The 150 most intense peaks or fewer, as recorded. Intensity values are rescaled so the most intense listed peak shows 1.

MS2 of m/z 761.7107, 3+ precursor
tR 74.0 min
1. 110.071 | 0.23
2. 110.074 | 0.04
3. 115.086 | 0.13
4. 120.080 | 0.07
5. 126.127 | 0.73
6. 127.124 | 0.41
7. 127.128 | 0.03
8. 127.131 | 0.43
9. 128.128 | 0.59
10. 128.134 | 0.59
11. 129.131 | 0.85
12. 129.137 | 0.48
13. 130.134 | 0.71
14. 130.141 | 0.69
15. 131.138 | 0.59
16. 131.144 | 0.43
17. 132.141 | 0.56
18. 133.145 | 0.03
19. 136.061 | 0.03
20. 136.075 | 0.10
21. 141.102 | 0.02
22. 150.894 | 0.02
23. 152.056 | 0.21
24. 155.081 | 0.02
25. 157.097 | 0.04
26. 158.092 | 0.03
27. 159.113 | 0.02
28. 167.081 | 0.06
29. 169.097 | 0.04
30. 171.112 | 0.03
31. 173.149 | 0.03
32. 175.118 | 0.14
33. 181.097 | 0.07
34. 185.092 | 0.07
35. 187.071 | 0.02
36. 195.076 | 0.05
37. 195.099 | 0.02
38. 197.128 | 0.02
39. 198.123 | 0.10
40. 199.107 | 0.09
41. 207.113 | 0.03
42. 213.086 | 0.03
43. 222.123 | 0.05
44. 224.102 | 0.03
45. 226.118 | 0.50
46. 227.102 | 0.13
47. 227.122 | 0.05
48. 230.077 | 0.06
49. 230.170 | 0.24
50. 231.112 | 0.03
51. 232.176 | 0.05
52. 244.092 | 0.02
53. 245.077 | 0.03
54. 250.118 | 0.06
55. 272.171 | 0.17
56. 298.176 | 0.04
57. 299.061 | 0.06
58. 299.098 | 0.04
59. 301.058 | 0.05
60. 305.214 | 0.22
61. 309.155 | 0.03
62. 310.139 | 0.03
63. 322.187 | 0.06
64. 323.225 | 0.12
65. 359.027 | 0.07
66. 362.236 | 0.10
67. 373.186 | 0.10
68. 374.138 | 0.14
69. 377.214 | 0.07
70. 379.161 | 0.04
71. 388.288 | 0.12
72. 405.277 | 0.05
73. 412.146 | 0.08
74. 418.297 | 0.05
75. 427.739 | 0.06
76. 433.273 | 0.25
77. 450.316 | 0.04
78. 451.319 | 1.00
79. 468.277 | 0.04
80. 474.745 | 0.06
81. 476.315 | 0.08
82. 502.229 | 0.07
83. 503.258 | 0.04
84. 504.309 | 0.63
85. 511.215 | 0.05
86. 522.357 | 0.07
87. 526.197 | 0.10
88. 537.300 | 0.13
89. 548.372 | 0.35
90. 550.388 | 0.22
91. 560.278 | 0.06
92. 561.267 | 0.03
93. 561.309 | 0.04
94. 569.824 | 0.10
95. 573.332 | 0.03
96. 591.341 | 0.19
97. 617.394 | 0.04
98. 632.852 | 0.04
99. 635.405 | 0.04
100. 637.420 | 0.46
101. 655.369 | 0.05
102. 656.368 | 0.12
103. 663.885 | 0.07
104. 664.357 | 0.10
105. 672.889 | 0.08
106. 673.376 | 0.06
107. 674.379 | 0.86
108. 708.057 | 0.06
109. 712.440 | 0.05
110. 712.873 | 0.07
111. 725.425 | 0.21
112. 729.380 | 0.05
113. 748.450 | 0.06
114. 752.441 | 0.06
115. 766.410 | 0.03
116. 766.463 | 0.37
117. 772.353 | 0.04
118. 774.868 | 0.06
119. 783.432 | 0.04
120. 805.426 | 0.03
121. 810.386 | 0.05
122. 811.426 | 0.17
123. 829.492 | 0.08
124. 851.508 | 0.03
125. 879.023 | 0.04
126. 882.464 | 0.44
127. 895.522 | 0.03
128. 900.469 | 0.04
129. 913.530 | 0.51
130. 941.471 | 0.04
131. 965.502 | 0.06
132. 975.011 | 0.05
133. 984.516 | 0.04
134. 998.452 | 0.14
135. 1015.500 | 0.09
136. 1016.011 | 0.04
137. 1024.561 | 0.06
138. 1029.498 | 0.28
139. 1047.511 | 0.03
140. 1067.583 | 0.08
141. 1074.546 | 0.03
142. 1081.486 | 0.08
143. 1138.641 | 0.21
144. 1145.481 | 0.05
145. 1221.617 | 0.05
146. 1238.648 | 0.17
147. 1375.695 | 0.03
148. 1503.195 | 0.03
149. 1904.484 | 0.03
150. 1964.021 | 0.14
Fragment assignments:
m/z 451.319: y1 +K(tmtpro)
m/z 550.388: y2 +V
m/z 637.420: y3 +S
m/z 766.463: y4 +E
m/z 913.530: y5 +F
m/z 1138.641: y7 +PQ
m/z 569.824: y7++
m/z 362.236: b1 +(tmtpro)-G
m/z 433.273: b2 +A
m/z 772.353: b5 +C(triox)ST
m/z 1145.481: b8 +PEM(ox)
m/z 748.450: y4-H2O
m/z 895.522: y5-H2O
m/z 1024.561: y6-NH3
m/z 561.309: y7-NH3++
m/z 405.277: a2
m/z 373.186: int. PQF
m/z 374.138: int. PEM(ox)
m/z 502.229: int. PQFE
m/z 120.080: imm(F)
m/z 305.214: tag ion
m/z 126.127: reporter ion
m/z 127.124: reporter ion
m/z 127.128: reporter ion
m/z 127.131: reporter ion
m/z 128.128: reporter ion
m/z 128.134: reporter ion
m/z 129.131: reporter ion
m/z 129.137: reporter ion
m/z 130.134: reporter ion
m/z 130.141: reporter ion
m/z 131.138: reporter ion
m/z 131.144: reporter ion
m/z 132.141: reporter ion
m/z 133.145: reporter ion
Likeliest peptide: (tmtpro)-GAC(triox)STPEM(ox)PQFESVK(tmtpro)
Posterior probability: 85%
Not ruled out: nothing close
Mods: a TMTpro tag on the N-terminus, trioxidation on C3, oxidation on M8 and a TMTpro tag on K15 | Matched intensity: 52% | Bonds covered: 9 of 14 | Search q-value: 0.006 | Taxon: Mus musculus | Stretches of unproven order: C3-T5, P6-M8, P9-Q10

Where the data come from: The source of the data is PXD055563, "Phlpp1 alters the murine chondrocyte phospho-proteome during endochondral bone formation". Sample organism: Mus musculus. Recorded for this sample: material: chondrocytes; extract: phosphopeptide enriched (Fe-NTA); fraction: 05. The digest was prepared with trypsin. Measured on Orbitrap Fusion Lumos.